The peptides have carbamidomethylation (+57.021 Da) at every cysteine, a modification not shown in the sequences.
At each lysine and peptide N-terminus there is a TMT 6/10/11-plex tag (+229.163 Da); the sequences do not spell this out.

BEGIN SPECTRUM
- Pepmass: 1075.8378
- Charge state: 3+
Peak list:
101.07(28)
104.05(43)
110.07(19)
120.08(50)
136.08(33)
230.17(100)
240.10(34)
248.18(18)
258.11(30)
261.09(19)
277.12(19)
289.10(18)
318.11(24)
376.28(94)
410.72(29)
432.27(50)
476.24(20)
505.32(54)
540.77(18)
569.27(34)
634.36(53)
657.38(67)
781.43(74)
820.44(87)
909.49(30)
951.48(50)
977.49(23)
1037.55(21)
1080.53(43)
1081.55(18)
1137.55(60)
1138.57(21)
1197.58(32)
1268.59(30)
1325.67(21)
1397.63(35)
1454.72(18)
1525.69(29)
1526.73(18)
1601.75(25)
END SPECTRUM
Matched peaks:
376.28,y_1 +K
505.32,y_2 +E
634.36,y_3 +E
781.43,y_4 +F
909.49,y_5 +Q
1037.55,y_6 +Q
1197.58,y_7 +C
1601.75,y_10 +FEQ
432.27,b_2 +TT
657.38,b_4 +PQ
820.44,b_5 +Y
951.48,b_6 +M
1080.53,b_7 +E
1137.55,b_8 +G
1268.59,b_9 +M
1397.63,b_10 +E
1525.69,b_11 +Q
240.10,int EQ-H2O
258.11,int EQ
261.09,int ME
277.12,int FE
289.10,int QC
318.11,int MEG
101.07,immonium Q
104.05,immonium M
120.08,immonium F
136.08,immonium Y
230.17,intact tag
Top hit: TTPQYMEGMEQVFEQCQQFEEK [99%]
Theoretical neutral mass: 3224.4870 Da
Error: +1.4 ppm
Intensity explained: 83%
Neutral mass: 3224.492 Da
Residues the ladder does not order: T1-T2, P3-Q4, F13-Q15

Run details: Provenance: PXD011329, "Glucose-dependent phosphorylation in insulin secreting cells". Origin (species): Rattus norvegicus. Peptides were generated by digestion with trypsin. Acquisition instrument: LTQ Orbitrap Elite.